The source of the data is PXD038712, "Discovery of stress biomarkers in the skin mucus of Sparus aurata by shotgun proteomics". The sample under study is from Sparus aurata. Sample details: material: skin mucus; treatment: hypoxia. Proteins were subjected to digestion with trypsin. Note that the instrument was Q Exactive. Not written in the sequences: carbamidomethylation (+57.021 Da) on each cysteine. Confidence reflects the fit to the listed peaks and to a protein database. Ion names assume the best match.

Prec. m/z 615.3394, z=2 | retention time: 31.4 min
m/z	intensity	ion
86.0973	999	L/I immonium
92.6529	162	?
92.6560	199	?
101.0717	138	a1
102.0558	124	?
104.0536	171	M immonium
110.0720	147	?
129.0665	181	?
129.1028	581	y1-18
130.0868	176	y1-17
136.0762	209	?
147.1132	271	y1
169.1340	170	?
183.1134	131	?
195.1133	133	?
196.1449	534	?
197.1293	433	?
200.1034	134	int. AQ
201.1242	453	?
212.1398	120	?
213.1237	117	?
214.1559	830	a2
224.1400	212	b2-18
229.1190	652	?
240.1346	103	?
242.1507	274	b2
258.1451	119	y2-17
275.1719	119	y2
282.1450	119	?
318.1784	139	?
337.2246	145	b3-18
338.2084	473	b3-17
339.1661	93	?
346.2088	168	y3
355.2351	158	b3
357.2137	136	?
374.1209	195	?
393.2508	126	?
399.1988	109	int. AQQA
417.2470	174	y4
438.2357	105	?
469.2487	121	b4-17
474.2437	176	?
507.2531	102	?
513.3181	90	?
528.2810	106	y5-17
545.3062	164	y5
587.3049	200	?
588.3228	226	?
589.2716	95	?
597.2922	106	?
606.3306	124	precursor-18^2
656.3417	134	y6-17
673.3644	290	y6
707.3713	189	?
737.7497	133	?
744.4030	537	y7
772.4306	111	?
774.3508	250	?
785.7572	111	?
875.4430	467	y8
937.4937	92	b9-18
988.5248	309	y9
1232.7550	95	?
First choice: QILMAQQAAQK (confident)
Modified residues: none; Bonds covered: 9 of 10; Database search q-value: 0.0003; Protein's organism: Sparus aurata; Precursor neutral mass: 1228.664 Da; Residues whose order the peaks leave open: Q1-I2